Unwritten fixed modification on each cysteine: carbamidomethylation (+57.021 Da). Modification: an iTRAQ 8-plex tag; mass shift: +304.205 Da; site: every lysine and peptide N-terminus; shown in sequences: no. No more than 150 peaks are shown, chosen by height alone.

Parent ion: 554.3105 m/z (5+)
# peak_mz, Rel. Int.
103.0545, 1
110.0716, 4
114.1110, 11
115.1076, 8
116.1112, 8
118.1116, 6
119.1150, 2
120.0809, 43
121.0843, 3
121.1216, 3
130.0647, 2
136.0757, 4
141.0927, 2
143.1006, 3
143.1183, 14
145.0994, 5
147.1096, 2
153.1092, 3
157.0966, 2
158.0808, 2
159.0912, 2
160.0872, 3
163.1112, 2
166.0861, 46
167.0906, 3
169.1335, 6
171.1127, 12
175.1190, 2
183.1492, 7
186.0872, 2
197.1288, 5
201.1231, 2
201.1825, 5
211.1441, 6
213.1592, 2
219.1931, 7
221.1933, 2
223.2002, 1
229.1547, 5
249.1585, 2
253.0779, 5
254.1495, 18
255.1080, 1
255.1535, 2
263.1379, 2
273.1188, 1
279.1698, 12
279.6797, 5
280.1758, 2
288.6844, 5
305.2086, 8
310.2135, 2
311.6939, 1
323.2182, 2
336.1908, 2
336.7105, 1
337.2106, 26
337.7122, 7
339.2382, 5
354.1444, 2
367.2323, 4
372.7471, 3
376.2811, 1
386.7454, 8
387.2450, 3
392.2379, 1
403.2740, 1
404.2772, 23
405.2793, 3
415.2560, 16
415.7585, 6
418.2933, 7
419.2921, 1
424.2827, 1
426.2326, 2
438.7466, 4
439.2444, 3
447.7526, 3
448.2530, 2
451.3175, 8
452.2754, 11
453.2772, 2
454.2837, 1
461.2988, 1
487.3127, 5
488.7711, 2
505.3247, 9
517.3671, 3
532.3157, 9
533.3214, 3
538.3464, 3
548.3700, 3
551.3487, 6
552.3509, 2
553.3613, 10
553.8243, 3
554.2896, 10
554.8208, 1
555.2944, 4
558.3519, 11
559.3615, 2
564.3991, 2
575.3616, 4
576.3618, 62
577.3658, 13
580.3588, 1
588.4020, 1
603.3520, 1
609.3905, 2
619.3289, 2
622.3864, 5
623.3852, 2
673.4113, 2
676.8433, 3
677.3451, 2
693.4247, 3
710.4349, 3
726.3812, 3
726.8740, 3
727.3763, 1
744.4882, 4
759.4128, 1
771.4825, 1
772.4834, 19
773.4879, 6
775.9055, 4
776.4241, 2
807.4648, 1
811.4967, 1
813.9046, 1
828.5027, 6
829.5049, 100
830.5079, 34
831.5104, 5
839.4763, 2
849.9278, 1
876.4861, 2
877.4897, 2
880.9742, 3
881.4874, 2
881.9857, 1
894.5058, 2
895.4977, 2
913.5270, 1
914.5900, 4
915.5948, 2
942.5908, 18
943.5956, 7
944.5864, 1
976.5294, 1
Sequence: FVAANSLPLVVDFNHETASK (90%)
Mods: only the fixed ones
Precursor mass error: -0.2 ppm
Share of listed intensity explained: 13%
Bond coverage: 17 of 19
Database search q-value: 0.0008
Measured neutral mass: 2766.516 Da
Residues the ladder does not order: P8-L9, F13-N14
Ions assigned: 110.07 is imm(H); 114.11 is reporter ion; 115.11 is reporter ion; 116.11 is reporter ion; 118.11 is reporter ion; 119.12 is reporter ion; 121.12 is reporter ion; 424.28 is a1; 451.32 is y1; 452.28 is b1; 453.28 is b1 M+1; 454.28 is b1 M+2; 488.77 is y6^2; 538.35 is y2; 551.35 is b2; 552.35 is b2 M+1; 609.39 is y3; 619.33 is y8^2; 622.39 is b3; 623.39 is b3 M+1; 676.84 is y9^2; 677.35 is y9^2 M+1; 693.42 is b4; 710.43 is y4; 726.38 is y10^2; 775.91 is y11^2; 807.46 is b5; 839.48 is y5; 876.49 is b6-18; 877.49 is b6-18 M+1; 880.97 is y13^2; 894.51 is b6; 976.53 is y6

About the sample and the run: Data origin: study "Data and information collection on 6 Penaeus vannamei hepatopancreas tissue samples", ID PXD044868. Taxonomy: Penaeus vannamei. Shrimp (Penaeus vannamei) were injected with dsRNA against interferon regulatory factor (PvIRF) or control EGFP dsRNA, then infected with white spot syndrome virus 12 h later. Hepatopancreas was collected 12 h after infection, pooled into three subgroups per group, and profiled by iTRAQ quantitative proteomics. Recorded for this sample: material: hepatopancreas; treatment: white spot syndrome virus infection; time: 12 h post infection. Cleaved with trypsin. Source instrument: Q Exactive HF.